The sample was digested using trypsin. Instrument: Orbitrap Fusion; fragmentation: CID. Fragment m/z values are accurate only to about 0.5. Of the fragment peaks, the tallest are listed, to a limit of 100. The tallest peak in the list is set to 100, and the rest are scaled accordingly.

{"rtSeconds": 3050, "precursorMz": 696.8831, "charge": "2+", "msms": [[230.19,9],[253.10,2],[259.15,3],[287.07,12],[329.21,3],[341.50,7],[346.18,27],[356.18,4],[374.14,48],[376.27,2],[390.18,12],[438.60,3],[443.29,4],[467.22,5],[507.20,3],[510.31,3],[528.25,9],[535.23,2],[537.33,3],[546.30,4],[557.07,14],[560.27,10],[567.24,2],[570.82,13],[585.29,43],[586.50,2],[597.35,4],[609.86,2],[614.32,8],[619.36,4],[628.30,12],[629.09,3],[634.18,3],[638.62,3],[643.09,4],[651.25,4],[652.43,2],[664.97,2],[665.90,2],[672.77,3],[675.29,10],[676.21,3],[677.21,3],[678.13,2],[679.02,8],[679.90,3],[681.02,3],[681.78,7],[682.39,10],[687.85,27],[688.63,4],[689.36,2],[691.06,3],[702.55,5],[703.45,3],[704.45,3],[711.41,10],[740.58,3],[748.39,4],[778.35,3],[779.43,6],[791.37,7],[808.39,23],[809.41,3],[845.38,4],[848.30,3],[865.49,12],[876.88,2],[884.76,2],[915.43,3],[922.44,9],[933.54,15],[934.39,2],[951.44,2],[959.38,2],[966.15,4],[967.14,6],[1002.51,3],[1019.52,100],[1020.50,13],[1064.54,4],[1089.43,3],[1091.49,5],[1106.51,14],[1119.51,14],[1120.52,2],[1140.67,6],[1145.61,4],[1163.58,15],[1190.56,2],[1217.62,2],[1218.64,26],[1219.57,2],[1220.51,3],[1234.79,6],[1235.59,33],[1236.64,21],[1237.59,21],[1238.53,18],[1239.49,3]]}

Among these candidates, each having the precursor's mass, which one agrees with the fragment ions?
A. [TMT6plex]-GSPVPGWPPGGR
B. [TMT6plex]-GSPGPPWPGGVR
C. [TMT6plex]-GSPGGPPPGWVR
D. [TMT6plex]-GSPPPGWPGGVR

Option C. b and y ion matches: 8 for A, 10 for B, 19 for C and 9 for D.

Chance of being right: 0.99
Fragment ions: 614.32: y5; 711.41: y6; 808.39: y7; 865.49: y8; 922.44: y9; 1019.52: y10; 1106.51: y11; 287.07: b1; 374.14: b2; 528.25: b4; 585.29: b5; 682.39: b6; 779.43: b7; 933.54: b9; 1119.51: b10; 1218.64: b11; 597.35: y5-NH3; 791.37: y7-NH3; 1002.51: y10-NH3; 567.24: b5-H2O; 915.43: b9-H2O; 259.15: a1; 346.18: a2; 687.85: prec-H2O++; 809.41: y7 iso1; 934.39: b9 iso1; 1020.50: y10 iso1; 1120.52: b10 iso1; 1219.57: b11 iso1